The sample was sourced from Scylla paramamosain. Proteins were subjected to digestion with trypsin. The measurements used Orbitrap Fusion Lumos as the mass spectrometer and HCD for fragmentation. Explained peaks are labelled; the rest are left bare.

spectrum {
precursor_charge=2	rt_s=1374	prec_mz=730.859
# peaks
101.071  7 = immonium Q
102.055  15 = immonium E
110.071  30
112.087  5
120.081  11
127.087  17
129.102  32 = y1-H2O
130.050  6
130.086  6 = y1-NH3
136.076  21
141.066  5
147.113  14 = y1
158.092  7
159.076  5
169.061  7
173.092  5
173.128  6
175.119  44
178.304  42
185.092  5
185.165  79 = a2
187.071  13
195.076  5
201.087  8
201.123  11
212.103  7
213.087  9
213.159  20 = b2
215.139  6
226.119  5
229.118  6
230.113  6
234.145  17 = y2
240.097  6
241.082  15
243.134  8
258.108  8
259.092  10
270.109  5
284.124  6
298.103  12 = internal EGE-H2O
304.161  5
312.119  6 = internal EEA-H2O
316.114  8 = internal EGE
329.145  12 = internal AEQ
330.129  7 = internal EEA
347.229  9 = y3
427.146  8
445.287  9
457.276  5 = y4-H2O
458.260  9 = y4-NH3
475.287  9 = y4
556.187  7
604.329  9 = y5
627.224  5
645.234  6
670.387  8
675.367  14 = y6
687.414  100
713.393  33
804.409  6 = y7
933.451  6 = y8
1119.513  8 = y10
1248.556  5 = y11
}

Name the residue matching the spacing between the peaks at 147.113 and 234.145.
The gap amounts to 87.032; the matching residue is serine (S) at residue mass 87.032.

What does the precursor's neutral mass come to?
1459.703 Da, found by subtracting 1.00728 from the m/z and multiplying the difference by 2.

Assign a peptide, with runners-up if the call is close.
LVEGEEEAEQLSK
Chance of being right: 0.99

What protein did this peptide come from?
Uncharacterized protein (O3P69_002990, A0AAW0UIM7), residues 324 to 336.

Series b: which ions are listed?
b2.